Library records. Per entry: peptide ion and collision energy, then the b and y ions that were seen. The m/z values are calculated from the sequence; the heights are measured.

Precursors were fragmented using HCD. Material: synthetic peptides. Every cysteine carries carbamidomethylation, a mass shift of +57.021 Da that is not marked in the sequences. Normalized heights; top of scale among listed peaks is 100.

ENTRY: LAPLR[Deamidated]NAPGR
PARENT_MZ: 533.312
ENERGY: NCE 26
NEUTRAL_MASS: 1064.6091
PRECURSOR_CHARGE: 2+
185.128=4 [b2]
282.181=1 [b3]
329.193=4 [y3]
400.230=2 [y4]
441.251=100 [y8^2+]
476.770=5 [y9^2+]
514.273=8 [y5]
671.358=4 [y6]
784.442=1 [y7]
881.495=8 [y8]
END

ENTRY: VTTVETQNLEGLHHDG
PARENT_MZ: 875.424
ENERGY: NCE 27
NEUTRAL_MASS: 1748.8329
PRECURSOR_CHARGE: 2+
201.123=31 [b2]
302.171=25 [b3]
328.125=33 [y3]
401.239=14 [b4]
465.184=45 [y4]
530.282=13 [b5]
578.268=10 [y5]
610.786=9 [y11^2+]
635.290=62 [y6]
675.308=14 [y12^2+]
724.842=25 [y13^2+]
764.332=34 [y7]
775.366=38 [y14^2+]
825.890=22 [y15^2+]
877.416=18 [y8]
986.515=8 [b9]
991.459=45 [y9]
1119.518=28 [y10]
1220.565=100 [y11]
1349.608=85 [y12]
1448.676=16 [y13]
1549.724=14 [y14]
END

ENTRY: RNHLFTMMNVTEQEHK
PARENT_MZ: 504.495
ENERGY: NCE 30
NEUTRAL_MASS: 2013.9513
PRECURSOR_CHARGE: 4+
147.113=18 [y1]
204.609=13 [b3^2+]
207.111=8 [y3^2+]
261.151=22 [b4^2+]
271.151=7 [b2]
284.172=29 [y2]
334.685=12 [b5^2+]
385.209=62 [b6^2+]
386.185=13 [y6^2+]
408.210=82 [b3]
413.214=7 [y3]
435.719=6 [y7^2+]
449.222=3 [b11^3+]
450.729=68 [b7^2+]
516.249=37 [b8^2+]
521.294=28 [b4]
541.273=21 [y4]
558.261=6 [y9^2+]
573.271=93 [b9^2+]
622.805=7 [b10^2+]
623.781=3 [y10^2+]
668.363=17 [b5]
670.315=55 [y5]
674.305=10 [y11^2+]
747.839=6 [y12^2+]
769.410=13 [b6]
771.363=100 [y6]
870.432=11 [y7]
900.451=20 [b7]
984.474=14 [y8]
1031.491=12 [b8]
1115.515=7 [y9]
1145.534=3 [b9]
END

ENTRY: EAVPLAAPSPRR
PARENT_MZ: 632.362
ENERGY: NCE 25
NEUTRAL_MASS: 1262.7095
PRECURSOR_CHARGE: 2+
175.119=6 [y1]
201.087=14 [b2]
300.155=7 [b3]
482.788=100 [y9^2+]
510.292=2 [b5]
532.322=13 [y10^2+]
567.841=29 [y11^2+]
581.329=4 [b6]
612.358=15 [y5]
652.366=6 [b7]
683.395=6 [y6]
754.432=6 [y7]
867.516=3 [y8]
964.569=23 [y9]
1089.605=6 [b11]
END

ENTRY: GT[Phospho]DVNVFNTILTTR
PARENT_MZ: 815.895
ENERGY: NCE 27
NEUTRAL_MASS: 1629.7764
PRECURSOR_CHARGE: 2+
175.119=4 [y1]
276.167=8 [y2]
377.214=17 [y3]
490.298=19 [y4]
603.382=9 [y5]
666.249=11 [b6]
704.430=13 [y6]
818.473=35 [y7]
965.541=100 [y8]
1064.610=27 [y9]
1178.653=43 [y10]
1277.721=5 [y11]
END

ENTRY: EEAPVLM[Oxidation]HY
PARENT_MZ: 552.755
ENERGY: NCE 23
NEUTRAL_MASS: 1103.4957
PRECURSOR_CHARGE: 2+
182.081=3 [y1]
259.092=17 [b2]
319.140=5 [y2]
330.130=10 [b3]
388.194=100 [y6^2+]
423.713=28 [y7^2+]
466.175=12 [y3]
526.251=1 [b5]
579.260=28 [y4]
678.328=7 [y5]
775.381=42 [y6]
846.418=14 [y7]
END

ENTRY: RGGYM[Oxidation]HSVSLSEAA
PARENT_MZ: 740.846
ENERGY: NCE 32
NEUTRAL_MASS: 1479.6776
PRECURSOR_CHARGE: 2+
161.092=28 [y2]
403.174=51 [b7^2+]
452.708=46 [b8^2+]
496.224=100 [b9^2+]
552.766=34 [b10^2+]
581.250=17 [b5]
596.282=51 [b11^2+]
660.804=55 [b12^2+]
696.322=49 [b13^2+]
805.341=15 [b7]
904.409=45 [b8]
1104.526=20 [b10]
END

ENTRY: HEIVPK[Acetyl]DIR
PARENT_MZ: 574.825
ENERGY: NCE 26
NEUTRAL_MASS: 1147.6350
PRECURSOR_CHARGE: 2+
175.119=4 [y1]
267.109=89 [b2]
288.203=83 [y2]
335.698=3 [y5^2+]
380.193=35 [b3]
385.232=1 [y6^2+]
403.230=1 [y3]
479.261=48 [b4]
573.336=2 [y4]
670.388=70 [y5]
746.420=2 [b6]
769.457=42 [y6]
861.446=40 [b7]
882.541=100 [y7]
974.531=2 [b8]
1011.583=49 [y8]
END

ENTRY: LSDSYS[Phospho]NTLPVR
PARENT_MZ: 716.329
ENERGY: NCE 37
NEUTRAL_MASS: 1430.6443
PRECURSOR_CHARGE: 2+
175.119=35 [y1]
201.123=17 [b2]
274.187=5 [y2]
316.150=8 [b3]
371.240=100 [y3]
403.182=6 [b4]
484.324=24 [y4]
585.372=22 [y5]
699.415=21 [y6]
866.413=8 [y7]
END

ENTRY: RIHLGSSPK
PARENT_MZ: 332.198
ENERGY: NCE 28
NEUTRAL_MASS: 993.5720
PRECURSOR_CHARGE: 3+
147.113=11 [y1]
204.129=29 [b3^2+]
244.166=50 [y2]
260.671=7 [b4^2+]
270.192=27 [b2]
289.182=29 [b5^2+]
331.198=10 [y3]
332.698=26 [b6^2+]
376.214=11 [b7^2+]
407.251=100 [b3]
418.230=7 [y4]
475.251=63 [y5]
577.357=6 [b5]
588.335=17 [y6]
751.421=7 [b7]
END

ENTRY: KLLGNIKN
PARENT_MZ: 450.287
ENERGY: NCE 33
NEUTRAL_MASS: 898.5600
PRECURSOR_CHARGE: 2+
133.061=83 [y1]
242.186=83 [b2]
261.156=100 [y2]
355.270=25 [b3]
374.240=17 [y3]
526.335=33 [b5]
545.304=42 [y5]
639.419=67 [b6]
658.388=83 [y6]
767.514=8 [b7]
771.472=50 [y7]
END

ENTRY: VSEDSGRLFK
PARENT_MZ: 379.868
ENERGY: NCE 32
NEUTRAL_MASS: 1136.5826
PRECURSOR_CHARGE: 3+
147.113=29 [y1]
187.108=7 [b2]
204.136=1 [y3^2+]
294.181=12 [y2]
354.214=16 [y6^2+]
407.265=4 [y3]
411.727=13 [y7^2+]
476.248=6 [y8^2+]
519.764=15 [y9^2+]
620.388=19 [y5]
707.420=59 [y6]
822.447=100 [y7]
951.489=5 [y8]
END